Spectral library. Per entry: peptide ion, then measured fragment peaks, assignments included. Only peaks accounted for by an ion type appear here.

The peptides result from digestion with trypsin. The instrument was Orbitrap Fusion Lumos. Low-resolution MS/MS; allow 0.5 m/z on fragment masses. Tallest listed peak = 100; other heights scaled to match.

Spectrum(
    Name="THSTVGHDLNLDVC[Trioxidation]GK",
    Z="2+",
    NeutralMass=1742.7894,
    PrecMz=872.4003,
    productMz=[204.2, 355.2, 863.5, 454.3, 147.1, 239.2, 129.1, 211.2, 569.3, 326.2, 1062.5, 1290.7, 526.2, 508.3, 682.4, 835.4, 409.3, 186.1, 720.4, 581.3, 1175.7, 948.4, 110.2],
    intensity=[100, 96, 79, 55, 43, 43, 25, 24, 21, 17, 16, 16, 16, 16, 14, 14, 14, 12, 10, 10, 10, 9, 8],
    ann=["y2", "y3", "prec-H2O 2+", "y4", "y1", "b2", "y1-H2O", "a2", "y5", "b3", "b10", "b12", "b5", "b5-H2O", "y6", "b8", "b4-H2O", "y2-H2O", "b7", "y10 2+", "b11", "b9", "H immonium"]
)
P(correct): 0.90